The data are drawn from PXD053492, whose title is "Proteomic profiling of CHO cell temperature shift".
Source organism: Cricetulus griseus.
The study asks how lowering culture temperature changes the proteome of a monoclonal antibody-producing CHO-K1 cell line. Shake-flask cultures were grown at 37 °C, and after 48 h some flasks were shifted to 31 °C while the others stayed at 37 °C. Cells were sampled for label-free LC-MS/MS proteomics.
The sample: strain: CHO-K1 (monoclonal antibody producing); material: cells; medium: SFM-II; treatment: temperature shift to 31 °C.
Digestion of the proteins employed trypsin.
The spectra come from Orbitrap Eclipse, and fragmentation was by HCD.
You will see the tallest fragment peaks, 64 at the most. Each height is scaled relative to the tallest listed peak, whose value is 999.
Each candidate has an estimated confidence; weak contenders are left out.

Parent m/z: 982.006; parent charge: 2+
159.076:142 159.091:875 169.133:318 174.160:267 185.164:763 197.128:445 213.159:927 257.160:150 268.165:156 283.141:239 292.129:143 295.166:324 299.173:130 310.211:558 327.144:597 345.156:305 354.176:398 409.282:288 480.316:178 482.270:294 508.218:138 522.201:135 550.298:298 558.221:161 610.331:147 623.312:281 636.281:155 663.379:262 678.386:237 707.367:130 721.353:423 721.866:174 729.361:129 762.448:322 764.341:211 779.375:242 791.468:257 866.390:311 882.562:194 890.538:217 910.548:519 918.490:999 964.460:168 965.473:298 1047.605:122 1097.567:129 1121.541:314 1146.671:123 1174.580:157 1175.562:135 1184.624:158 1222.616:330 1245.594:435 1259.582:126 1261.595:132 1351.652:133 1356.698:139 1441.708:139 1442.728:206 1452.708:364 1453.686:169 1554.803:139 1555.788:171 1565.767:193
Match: VLGQLTETGVVSPEQFMK [0.90]
Mods: none | Elemental formula: C87H143N21O28S | Theoretical neutral mass: 1962.0132 Da | Intensity explained: 18% | Bonds covered: 7 of 17 | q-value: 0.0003 | Taxon: Cricetulus griseus | Observed mass: 1961.997 Da
Fragment matches: a2 185.16; b2 213.16; y6 779.38; y8 965.47; y11 1222.62; y12 1351.65; y13 1452.71; y14 1565.77